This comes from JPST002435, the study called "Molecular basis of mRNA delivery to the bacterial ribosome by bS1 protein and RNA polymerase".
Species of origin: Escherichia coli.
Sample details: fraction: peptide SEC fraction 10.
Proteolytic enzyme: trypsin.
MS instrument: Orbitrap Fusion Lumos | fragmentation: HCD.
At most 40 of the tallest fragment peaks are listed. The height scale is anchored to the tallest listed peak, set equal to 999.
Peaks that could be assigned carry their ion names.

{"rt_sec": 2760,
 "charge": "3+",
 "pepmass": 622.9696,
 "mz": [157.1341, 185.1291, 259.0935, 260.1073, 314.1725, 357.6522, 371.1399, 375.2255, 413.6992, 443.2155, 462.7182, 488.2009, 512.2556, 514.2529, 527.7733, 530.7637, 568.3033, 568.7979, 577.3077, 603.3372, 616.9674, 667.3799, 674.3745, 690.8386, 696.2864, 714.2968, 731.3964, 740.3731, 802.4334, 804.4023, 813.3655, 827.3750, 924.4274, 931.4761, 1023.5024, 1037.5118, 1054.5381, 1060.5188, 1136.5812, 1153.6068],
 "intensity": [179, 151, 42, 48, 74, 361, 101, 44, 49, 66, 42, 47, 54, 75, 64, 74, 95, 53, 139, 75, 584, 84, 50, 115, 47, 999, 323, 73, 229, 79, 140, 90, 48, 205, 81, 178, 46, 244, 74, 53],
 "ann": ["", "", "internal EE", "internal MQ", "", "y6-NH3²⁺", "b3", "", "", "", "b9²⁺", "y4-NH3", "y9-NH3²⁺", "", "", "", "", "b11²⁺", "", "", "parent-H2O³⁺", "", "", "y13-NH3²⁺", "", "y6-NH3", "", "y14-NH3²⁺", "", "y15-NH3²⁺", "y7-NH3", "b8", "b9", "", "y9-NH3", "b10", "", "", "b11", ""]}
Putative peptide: (pyro)-QMQVGGKDPLVPEENDK
How sure: 90%
Molecular formula: C79H127N21O29S
Precursor mass error: +2.2 ppm
Bond coverage: 5 of 16
Protein match: DNA-directed RNA polymerase subunit omega (rpoZ, P0A802)
Protein positions: 29-45
Organism: Escherichia coli
Measured neutral mass: 1865.887 Da
Residues the ladder does not order: Q1-Q3, V4-D8, P12-K17